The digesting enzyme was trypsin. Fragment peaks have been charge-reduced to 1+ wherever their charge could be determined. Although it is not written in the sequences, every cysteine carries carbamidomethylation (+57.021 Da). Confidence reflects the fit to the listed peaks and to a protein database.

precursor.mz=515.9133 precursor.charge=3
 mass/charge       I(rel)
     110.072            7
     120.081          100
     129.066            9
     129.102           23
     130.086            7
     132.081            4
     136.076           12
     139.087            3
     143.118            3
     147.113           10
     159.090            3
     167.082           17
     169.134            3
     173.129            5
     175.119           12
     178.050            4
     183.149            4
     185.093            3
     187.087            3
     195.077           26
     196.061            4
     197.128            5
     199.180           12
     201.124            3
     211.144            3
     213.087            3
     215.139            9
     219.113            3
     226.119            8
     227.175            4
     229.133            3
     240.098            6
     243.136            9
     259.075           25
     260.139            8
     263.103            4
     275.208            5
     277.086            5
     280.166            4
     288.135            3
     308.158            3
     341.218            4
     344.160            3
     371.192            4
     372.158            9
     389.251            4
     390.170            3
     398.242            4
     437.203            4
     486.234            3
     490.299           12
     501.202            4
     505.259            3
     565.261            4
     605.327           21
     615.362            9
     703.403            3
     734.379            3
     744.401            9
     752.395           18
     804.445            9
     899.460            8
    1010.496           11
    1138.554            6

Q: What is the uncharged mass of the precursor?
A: Neutral mass: 1544.718 Da; formula: (m/z − 1.00728) × 3.

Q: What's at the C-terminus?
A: Lysine, written K.

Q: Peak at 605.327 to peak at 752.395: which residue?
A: The peaks are 147.068 apart, matching phenylalanine (F) with residue mass 147.068.

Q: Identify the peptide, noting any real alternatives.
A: EM[Oxidation]LEQFFDTNKK
Probability correct: 99%

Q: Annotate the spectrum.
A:
120.081: imm. F
259.075: b2-18
129.102: y1-18
605.327: y5
752.395: y6
490.299: y4
1010.496: y8-17
147.113: y1
372.158: b3-18
215.139: LE-28 internal
243.136: LE internal
899.460: y7
130.086: y1-17
1138.554: y9-18
275.208: y2
277.086: b2
371.192: LEQ internal
389.251: y3
263.103: FD internal
501.202: b4-18
213.087: b2-64
734.379: y6-18
505.259: y8-18^2
390.170: b3

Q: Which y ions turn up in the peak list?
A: y1, y2, y3, y4, y5, y6 and y7.

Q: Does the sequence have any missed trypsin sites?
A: 1, after K11.